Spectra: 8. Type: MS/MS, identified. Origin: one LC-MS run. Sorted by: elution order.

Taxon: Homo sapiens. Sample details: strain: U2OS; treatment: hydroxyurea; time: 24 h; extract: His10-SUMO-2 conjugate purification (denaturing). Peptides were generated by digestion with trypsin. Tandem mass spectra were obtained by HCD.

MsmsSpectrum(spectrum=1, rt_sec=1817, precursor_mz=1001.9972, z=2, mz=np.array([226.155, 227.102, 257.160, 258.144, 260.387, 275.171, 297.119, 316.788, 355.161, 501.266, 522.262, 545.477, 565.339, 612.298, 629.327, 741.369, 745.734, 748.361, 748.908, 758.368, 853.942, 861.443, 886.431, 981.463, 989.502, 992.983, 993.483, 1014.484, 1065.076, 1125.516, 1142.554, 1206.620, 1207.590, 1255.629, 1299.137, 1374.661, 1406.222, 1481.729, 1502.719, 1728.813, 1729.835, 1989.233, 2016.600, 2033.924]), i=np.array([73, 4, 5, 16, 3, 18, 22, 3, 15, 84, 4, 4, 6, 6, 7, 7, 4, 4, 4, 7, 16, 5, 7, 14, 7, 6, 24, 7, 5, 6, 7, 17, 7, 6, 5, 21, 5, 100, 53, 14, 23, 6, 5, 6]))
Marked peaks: 226.155 (int(PK)) | 227.102 (int(PE)) | 257.160 (y2-H2O) | 258.144 (y2-NH3) | 275.171 (y2) | 297.119 (b3) | 355.161 (int(EQP)) | 501.266 (y4) | 522.262 (b5) | 612.298 (y5-NH3) | 629.327 (y5) | 741.369 (y12²⁺) | 748.361 (b7) | 758.368 (y6) | 853.942 (y14²⁺) | 861.443 (b8) | 886.431 (y7) | 989.502 (b9) | 992.983 (precursor-H2O²⁺) | 993.483 (precursor-NH3²⁺) | 1014.484 (y8) | 1125.516 (y9-NH3) | 1142.554 (y9) | 1255.629 (y10) | 1374.661 (b12) | 1481.729 (y12) | 1502.719 (b13) | 1728.813 (b15)
Proposed peptides:
* [Gln->pyro-Glu]-QGQPKPELQQQEQPEQK, firm
Cleavages seen: 10 of 16 | Protein's organism: Homo sapiens | Observed mass: 2001.980 Da | Residues the ladder does not order: Q1-Q3, P4-K5, P6-E7, P14-E15, Q16-K17

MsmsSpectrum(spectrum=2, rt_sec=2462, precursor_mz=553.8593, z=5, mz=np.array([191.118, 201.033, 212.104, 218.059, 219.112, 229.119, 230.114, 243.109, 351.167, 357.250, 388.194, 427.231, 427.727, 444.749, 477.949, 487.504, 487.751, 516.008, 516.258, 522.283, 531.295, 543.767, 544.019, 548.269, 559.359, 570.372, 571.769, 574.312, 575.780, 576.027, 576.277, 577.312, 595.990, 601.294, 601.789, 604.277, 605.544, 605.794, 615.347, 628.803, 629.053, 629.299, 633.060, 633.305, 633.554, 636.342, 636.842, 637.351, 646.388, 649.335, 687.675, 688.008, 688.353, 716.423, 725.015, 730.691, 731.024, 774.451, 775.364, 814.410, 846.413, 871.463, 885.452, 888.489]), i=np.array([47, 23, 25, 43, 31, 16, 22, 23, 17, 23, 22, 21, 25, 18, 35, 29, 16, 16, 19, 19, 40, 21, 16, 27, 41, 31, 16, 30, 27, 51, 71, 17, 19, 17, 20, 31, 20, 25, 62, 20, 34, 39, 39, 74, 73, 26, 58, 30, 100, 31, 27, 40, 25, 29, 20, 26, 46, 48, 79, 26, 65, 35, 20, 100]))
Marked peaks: 218.059 (b2) | 477.949 (y12³⁺) | 531.295 (y13³⁺) | 595.990 (y15³⁺) | 649.335 (y16³⁺) | 687.675 (y17³⁺) | 688.008 (y17³⁺ M+1) | 716.423 (y12²⁺) | 730.691 (y18³⁺) | 731.024 (y18³⁺ M+1)
Proposed peptides:
* GC[Carbamidomethyl]QTQEDC[Carbamidomethyl]GHC[Carbamidomethyl]PIC[Carbamidomethyl]LRPPRPGLR with an M+1 precursor, good
Cleavages seen: 7 of 22 | Protein's organism: Homo sapiens | Observed mass: 2764.260 Da (M+1 peak) | Residues the ladder does not order: G1-C2, Q3-Q5, G9-H10, P12-R23

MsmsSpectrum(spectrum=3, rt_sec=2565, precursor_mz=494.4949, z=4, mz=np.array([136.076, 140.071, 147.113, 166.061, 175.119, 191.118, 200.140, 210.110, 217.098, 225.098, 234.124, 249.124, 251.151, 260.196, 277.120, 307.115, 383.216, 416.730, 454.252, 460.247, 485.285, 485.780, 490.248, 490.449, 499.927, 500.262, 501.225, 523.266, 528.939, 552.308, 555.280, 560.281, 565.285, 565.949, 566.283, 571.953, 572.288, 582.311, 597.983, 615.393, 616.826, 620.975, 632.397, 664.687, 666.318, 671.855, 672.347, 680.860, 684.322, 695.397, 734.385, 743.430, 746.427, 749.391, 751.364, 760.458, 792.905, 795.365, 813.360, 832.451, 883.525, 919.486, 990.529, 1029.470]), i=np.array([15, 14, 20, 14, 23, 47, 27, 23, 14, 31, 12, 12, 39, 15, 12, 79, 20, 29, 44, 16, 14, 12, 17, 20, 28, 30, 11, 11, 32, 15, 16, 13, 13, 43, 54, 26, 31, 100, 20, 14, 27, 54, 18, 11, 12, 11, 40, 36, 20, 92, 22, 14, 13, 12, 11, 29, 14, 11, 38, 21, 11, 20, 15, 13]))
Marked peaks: 175.119 (y1) | 225.098 (int(SH)) | 234.124 (a2) | 249.124 (int(FE-CO)) | 251.151 (int(HL)) | 277.120 (int(FE)) | 383.216 (y3) | 416.730 (y7²⁺) | 454.252 (y4) | 460.247 (y8²⁺) | 499.927 (y13³⁺) | 500.262 (y13³⁺ M+1) | 528.939 (y14³⁺) | 552.308 (y10²⁺) | 565.285 (y5-NH3) | 571.953 (y15³⁺) | 572.288 (y15³⁺ M+1) | 582.311 (y5) | 616.826 (y11²⁺) | 620.975 (y16³⁺) | 671.855 (y12-H2O²⁺) | 672.347 (y12-NH3²⁺) | 680.860 (y12²⁺) | 695.397 (y6) | 749.391 (y13²⁺) | 792.905 (y14²⁺) | 832.451 (y7) | 919.486 (y8) | 990.529 (y9)
Proposed peptides:
* [Carbamyl]-AFESHQELASHLQAHAR, firm
Cleavages seen: 15 of 16 | Protein's organism: Homo sapiens | Observed mass: 1973.950 Da | Residues the ladder does not order: H15-A16

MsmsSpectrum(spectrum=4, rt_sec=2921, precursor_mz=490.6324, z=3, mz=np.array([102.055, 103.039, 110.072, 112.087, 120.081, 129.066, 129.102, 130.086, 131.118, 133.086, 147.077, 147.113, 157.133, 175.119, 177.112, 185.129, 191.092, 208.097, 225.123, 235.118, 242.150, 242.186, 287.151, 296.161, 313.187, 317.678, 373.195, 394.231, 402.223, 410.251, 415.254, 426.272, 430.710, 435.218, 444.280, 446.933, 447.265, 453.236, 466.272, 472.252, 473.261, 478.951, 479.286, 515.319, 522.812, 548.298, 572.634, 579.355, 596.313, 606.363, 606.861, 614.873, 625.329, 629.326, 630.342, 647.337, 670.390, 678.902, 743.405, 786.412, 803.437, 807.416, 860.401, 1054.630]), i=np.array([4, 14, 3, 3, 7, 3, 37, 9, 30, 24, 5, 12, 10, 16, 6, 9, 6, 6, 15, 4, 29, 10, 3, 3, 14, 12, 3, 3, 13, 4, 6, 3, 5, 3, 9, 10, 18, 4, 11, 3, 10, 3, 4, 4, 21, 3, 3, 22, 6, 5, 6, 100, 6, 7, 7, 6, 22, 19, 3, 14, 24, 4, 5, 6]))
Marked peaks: 112.087 (Imm-R-NH3) | 157.133 (int(AI-CO)) | 175.119 (y1) | 185.129 (int(AI)) | 225.123 (b2-NH3) | 242.150 (b2) | 242.186 (int(LK)) | 296.161 (b3-NH3) | 313.187 (b3) | 402.223 (y6²⁺) | 410.251 (y10³⁺) | 426.272 (b4) | 466.272 (y7²⁺) | 522.812 (y8²⁺) | 579.355 (y9²⁺) | 606.363 (y10-NH3²⁺) | 606.861 (y10-NH3²⁺ M+1) | 614.873 (y10²⁺) | 629.326 (int(PMMLR)) | 670.390 (y11-NH3²⁺) | 678.902 (y11²⁺) | 786.412 (y6-NH3) | 803.437 (y6)
Proposed peptides:
* LQAILKPMMLRR, firm
Cleavages seen: 7 of 11 | Observed mass: 1468.875 Da | Residues the ladder does not order: P7-R11

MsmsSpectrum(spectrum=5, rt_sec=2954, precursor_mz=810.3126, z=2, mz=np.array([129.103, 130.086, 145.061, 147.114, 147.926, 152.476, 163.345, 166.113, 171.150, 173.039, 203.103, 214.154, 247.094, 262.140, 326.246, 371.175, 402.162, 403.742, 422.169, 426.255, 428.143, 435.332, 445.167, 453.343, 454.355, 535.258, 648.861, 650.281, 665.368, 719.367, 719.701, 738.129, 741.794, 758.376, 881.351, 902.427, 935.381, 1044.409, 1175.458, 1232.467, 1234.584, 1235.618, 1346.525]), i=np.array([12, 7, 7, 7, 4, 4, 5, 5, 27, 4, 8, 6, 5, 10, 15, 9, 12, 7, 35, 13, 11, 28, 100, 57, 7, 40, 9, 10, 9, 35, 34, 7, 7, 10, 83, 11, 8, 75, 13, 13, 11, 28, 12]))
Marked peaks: 129.103 (y1-H2O) | 130.086 (y1-NH3) | 145.061 (b1) | 147.114 (y1) | 262.140 (y2) | 422.169 (y3) | 428.143 (b4-NH3) | 445.167 (b4) | 535.258 (y4) | 650.281 (y5) | 881.351 (y7) | 1044.409 (y8) | 1175.458 (y9) | 1232.467 (y10) | 1346.525 (y11)
Proposed peptides:
* [Carbamyl]-TENGMYAC[Carbamidomethyl]DLC[Carbamidomethyl]DK, firm
Cleavages seen: 11 of 12 | Protein's organism: Homo sapiens | Observed mass: 1618.611 Da | Residues the ladder does not order: A7-C8

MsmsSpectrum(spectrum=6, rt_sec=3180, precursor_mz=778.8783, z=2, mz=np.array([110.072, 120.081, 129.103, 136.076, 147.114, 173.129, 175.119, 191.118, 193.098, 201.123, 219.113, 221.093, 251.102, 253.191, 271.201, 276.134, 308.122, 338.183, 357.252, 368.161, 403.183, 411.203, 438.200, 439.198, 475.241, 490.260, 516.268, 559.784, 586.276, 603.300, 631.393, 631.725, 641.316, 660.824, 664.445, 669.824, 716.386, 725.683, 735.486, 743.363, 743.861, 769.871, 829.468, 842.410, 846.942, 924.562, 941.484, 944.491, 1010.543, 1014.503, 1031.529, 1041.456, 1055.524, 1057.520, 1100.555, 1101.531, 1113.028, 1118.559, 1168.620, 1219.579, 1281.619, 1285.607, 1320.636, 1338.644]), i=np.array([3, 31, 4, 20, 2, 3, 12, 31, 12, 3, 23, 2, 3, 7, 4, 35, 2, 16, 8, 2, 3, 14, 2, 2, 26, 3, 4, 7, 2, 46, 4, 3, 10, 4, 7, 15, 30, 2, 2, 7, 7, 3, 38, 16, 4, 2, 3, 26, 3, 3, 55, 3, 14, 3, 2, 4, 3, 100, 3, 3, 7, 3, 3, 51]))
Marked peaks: 110.072 (Imm-H) | 120.081 (Imm-F) | 136.076 (Imm-Y) | 175.119 (y1) | 191.118 (a2) | 193.098 (int(GY-CO)) | 219.113 (b2) | 221.093 (int(GY)) | 251.102 (int(YS)) | 276.134 (b3) | 308.122 (int(GYS)) | 338.183 (y2) | 368.161 (int(FGY)) | 403.183 (int(SSDL)) | 411.203 (a4) | 439.198 (b4) | 475.241 (y3) | 516.268 (y8²⁺) | 559.784 (y9²⁺) | 586.276 (y4-NH3) | 603.300 (y4) | 641.316 (y10²⁺) | 660.824 (y11-H2O²⁺) | 669.824 (y11²⁺) | 716.386 (y5) | 743.363 (y12²⁺) | 743.861 (y12²⁺ M+1) | 769.871 (precursor-H2O²⁺) | 829.468 (y6) | 944.491 (y7) | 1014.503 (y8-NH3) | 1031.529 (y8) | 1100.555 (y9-H2O) | 1101.531 (y9-NH3) | 1118.559 (y9) | 1219.579 (b11) | 1281.619 (y10) | 1320.636 (y11-H2O) | 1338.644 (y11)
Proposed peptides:
* AFGYSSDLIQHYR, firm
Cleavages seen: 12 of 12 | Protein's organism: Homo sapiens | Observed mass: 1555.742 Da | Residues the ladder does not order: none

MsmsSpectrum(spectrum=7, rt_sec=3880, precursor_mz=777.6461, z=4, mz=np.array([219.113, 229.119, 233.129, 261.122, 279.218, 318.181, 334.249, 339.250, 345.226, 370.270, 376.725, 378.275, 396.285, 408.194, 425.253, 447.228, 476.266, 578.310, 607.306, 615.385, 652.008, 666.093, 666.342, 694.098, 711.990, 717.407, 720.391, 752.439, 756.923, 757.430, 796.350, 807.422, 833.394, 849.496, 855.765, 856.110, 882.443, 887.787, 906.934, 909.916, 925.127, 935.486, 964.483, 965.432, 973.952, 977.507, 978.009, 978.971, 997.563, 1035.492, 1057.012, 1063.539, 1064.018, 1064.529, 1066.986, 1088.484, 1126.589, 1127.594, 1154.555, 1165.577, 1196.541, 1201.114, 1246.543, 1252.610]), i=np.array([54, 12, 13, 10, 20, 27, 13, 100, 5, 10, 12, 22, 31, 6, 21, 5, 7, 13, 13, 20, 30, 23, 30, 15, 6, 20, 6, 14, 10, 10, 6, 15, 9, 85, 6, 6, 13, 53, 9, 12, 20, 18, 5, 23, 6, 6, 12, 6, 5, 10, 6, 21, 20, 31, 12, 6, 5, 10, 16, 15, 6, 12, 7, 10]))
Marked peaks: 219.113 (b2) | 318.181 (b3) | 376.725 (y6²⁺) | 408.194 (int(PYF)) | 425.253 (y7²⁺) | 447.228 (b4) | 615.385 (y5) | 652.008 (y16³⁺) | 752.439 (y6) | 849.496 (y7) | 887.787 (y22³⁺) | 964.483 (b8-H2O) | 977.507 (y16²⁺) | 978.009 (y16²⁺ M+1) | 1063.539 (y18²⁺) | 1127.594 (y19²⁺) | 1154.555 (b10) | 1201.114 (y20²⁺)
Proposed peptides:
* AFVEPYFKGDERETSLQNFPHIEVVR, good
Cleavages seen: 10 of 25 | Protein's organism: Homo sapiens | Observed mass: 3106.555 Da | Residues the ladder does not order: A1-F2, P5-Y6, G9-D10, E11-F19, I22-R26

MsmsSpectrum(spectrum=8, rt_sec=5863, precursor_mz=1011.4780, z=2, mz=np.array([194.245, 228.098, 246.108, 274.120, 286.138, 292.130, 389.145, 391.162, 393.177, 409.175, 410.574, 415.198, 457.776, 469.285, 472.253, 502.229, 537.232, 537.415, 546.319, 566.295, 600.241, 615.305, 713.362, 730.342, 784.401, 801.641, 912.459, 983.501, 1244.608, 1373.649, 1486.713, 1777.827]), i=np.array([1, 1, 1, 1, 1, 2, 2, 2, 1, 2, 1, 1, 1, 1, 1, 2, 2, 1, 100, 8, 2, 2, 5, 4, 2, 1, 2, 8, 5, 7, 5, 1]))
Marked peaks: 274.120 (int(FGS-H2O)) | 292.130 (int(FGS)) | 391.162 (int(ENF)) | 393.177 (int(TYQ)) | 566.295 (y5) | 713.362 (y6) | 784.401 (y7) | 912.459 (y8) | 983.501 (y9) | 1244.608 (y11) | 1373.649 (y12)
Proposed peptides:
* [Acetyl]-TTYQIENFAQAFGSQFK, good
Cleavages seen: 7 of 16 | Protein's organism: Homo sapiens | Observed mass: 2020.941 Da | Residues the ladder does not order: T1-I5, N7-F8, G13-K17